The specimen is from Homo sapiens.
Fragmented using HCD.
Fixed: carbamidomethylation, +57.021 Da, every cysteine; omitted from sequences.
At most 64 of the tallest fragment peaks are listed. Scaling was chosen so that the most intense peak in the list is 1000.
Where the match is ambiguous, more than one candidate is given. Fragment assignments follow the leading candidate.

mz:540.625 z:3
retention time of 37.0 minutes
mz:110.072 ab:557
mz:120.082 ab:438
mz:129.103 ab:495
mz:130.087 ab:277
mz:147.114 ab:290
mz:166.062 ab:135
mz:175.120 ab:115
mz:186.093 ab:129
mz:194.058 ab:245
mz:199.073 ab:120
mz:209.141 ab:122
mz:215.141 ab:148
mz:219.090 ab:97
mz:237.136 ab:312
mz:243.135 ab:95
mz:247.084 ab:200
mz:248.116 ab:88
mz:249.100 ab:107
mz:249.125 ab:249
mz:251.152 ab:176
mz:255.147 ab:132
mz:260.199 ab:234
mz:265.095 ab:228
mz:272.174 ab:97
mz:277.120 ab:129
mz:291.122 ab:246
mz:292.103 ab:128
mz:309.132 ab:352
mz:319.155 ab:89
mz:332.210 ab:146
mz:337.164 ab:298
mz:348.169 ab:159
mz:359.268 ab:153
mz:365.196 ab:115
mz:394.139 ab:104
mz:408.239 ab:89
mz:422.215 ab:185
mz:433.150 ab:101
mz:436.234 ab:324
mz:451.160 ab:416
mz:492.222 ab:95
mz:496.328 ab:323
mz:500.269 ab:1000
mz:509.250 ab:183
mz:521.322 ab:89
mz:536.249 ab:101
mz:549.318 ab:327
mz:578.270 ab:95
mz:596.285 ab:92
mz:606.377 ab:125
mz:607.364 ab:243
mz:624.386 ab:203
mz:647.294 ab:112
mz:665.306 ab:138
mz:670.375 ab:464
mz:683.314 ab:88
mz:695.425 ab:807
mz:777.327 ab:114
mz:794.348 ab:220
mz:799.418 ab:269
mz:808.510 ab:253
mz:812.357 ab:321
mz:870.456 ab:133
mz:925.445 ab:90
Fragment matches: y1 (147.114), y2 (260.199), y3 (359.268), y4 (496.328), y5 (624.386), y6 (695.425), y7 (808.510), b3 (309.132), b4 (422.215), b5 (509.250), b6 (596.285), b7 (683.314), b8 (812.357), b9 (925.445), y1-18 (129.103), y1-17 (130.087), y5-17 (607.364), b3-18 (291.122), b3-17 (292.103), b5-17 (492.222), b6-18 (578.270), b7-18 (665.306), b8-18 (794.348), internal-AQH (337.164), internal-QHV (365.196), internal-AQHV (436.234), imm. H (110.072)
Candidate: NGHLSSSELAQHVLK
Confidence in the match: secure, 99%
Mods: none; Theoretical neutral mass: 1618.8427 Da; Explained intensity: 49%; Protein match: Follistatin-related protein 4 (FSTL4, Q6MZW2)